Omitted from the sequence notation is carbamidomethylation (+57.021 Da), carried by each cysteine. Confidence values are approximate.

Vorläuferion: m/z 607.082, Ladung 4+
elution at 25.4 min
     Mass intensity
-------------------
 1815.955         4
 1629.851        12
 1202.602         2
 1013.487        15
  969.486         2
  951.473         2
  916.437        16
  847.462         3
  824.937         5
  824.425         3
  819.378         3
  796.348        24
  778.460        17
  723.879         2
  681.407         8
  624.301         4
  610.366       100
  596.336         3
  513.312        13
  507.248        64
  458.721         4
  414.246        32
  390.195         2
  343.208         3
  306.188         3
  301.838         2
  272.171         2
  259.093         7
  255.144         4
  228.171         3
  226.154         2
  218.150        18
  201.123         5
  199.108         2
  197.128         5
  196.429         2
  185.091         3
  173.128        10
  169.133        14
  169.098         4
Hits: {"EEVKKPEEPKAPTPSPAPVAAPR": 0.90}
Modifications: none | Formula: C108H177N29O34 | Bond coverage: 9 of 22 | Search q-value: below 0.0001 | From protein: Uncharacterized protein (SMACR_01977, A0A8S8ZPR4) | Residues: 281-303 | Observed mass: 2424.299 Da
Assignments: 610.366 (y6), 414.246 (y4), 778.460 (y8), 169.133 (internal PV-28), 513.312 (y5), 1629.851 (b15-18), 681.407 (y7), 259.093 (b2), 197.128 (internal PV), 169.098 (internal AP), 1815.955 (b17), 255.144 (y2-17), 824.425 (b15^2+), 343.208 (y3), 228.171 (internal VK), 185.091 (internal PS), 847.462 (y9-18), 596.336 (b5-18), 969.486 (b8), 199.108 (internal PT), 723.879 (b13-17^2+), 226.154 (internal KP), 272.171 (y2), 951.473 (b8-18)

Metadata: The sample derives from Sordaria macrospora. Recorded for this sample: strain: R19027 (wild type); genotype: wild type; genome: PRJNA391581; material: mycelium; time: 7 days; medium: BMM liquid medium; method: trypsin digestion, pH 8. The proteins were cleaved with trypsin.